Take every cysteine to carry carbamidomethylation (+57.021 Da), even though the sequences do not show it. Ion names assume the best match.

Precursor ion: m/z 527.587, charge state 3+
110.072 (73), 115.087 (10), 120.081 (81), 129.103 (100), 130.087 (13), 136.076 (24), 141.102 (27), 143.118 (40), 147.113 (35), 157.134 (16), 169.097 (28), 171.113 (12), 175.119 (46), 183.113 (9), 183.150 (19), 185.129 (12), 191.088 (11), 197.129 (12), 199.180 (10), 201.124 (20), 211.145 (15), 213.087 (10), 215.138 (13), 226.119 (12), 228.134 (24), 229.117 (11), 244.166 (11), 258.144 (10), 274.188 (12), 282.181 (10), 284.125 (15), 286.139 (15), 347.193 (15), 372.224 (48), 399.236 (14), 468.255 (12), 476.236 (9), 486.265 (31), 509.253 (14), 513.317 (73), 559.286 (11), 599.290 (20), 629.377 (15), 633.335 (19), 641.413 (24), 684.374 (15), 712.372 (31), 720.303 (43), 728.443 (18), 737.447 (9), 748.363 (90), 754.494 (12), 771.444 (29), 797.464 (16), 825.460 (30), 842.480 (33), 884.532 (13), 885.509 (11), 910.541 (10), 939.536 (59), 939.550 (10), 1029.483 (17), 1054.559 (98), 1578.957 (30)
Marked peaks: y1 (147.113), y3 (347.193), y4 (476.236), y6 (720.303), b3 (399.236), b4 (486.265), b5 (633.335), b6 (748.363), y1-H2O (129.103), y1-NH3 (130.087), y2-H2O (258.144), b4-H2O (468.255), imm(F) (120.081)
Rank 1: RLESFDLDEEAEK
Conf.: very strong, 99%
Mods: none
Molecular formula: C67H105N17O27
Theoretical neutral mass: 1579.7366 Da
Share of listed intensity explained: 29%
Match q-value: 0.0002
Taxon: Streptomyces rimosus

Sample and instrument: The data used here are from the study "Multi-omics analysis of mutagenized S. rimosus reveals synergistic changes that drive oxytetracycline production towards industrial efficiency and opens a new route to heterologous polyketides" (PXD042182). This sample is of Streptomyces rimosus subsp. rimosus origin. The sample: material: cells. The protease used was trypsin. Analysis was carried out on Q Exactive HF. Multiply charged fragments may be listed at their singly charged m/z, since the data were charge-deconvoluted.